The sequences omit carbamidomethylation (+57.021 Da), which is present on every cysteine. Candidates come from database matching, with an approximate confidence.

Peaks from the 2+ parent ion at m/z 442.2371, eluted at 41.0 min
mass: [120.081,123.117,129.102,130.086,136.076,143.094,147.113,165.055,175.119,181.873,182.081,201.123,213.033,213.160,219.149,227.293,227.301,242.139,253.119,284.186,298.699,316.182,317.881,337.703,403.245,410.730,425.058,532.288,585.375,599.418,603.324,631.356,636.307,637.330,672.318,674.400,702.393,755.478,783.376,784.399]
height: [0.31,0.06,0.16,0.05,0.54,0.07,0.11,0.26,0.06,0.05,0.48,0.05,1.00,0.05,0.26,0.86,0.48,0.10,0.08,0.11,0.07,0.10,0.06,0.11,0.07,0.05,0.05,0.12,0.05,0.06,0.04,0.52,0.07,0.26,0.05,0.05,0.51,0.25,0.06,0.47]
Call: VFRIDAY
Confidence in the match: high
Alternatives: nothing close
Modified residues: none
Chemical formula: C42H62N10O11
Calculated monoisotopic mass: 882.4600 Da
Mass error: -0.3 ppm
Bond coverage: 5 of 6
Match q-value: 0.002
Neutral mass: 882.460 Da
Termini: one end was not made by the enzyme
Order not fixed by the main ion series: I4-D5
Peak annotations: 120.081 imm. F | 136.076 imm. Y | 182.081 y1 | 219.149 a2 | 253.119 y2 | 316.182 b5++ | 403.245 b3 | 532.288 int FRID | 631.356 b5 | 637.330 y5 | 674.400 a6 | 702.393 b6 | 784.399 y6

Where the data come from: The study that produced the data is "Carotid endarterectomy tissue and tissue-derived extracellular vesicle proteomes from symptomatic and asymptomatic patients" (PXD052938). The biological source of the sample is Homo sapiens. The proteins were cleaved with trypsin. Precursors were fragmented using HCD; instrument: Orbitrap Exploris 480.